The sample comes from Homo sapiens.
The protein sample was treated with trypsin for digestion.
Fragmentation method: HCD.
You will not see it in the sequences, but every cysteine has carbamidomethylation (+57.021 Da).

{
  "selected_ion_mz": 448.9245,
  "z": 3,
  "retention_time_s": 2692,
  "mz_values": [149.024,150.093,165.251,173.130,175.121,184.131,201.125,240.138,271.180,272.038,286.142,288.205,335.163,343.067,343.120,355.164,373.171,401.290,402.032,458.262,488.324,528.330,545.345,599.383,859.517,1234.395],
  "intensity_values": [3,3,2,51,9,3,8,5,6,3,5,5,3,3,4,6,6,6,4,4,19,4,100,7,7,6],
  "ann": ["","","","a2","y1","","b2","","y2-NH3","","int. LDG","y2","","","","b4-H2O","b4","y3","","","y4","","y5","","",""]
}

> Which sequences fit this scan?
SLDGISNIGSIIR
Reliability: 0.99
Close rivals: -

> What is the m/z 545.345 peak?
m/z 545.345 = y5; the last 5 residues (GSIIR), charge 1+.

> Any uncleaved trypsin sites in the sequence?
None.

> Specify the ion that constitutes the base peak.
The peak at m/z 545.345 is the ion y5, which here means the last 5 residues (GSIIR), charge 1+.

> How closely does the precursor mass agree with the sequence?
Taking 448.9209 as the calculated m/z, the error equals +8.0 ppm.